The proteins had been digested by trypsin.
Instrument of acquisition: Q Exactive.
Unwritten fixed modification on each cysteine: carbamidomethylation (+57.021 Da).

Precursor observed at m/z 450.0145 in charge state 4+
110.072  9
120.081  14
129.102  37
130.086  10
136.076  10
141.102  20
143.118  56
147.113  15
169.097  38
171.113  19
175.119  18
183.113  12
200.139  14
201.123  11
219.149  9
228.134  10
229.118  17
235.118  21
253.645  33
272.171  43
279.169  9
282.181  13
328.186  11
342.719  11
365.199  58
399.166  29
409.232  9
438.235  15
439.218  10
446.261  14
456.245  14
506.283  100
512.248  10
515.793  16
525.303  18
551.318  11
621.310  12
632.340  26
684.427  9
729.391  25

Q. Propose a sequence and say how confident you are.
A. QVLDLVVPALKDPHPR, secure

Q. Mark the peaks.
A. 110.07 (H immonium); 175.12 (y1); 200.14 (a2); 228.13 (b2); 253.65 (y4^2); 272.17 (y2); 282.18 (int(PAL)); 328.19 (int(VLD)); 409.23 (y3); 438.24 (b4-H2O); 439.22 (b4-NH3); 456.25 (b4); 506.28 (y4); 515.79 (y9^2); 525.30 (int(PALKD)); 551.32 (b5-H2O); 621.31 (y5)

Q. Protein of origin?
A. Importin subunit beta-3 (NCU02357, Q7S4W9), residues 412 to 427.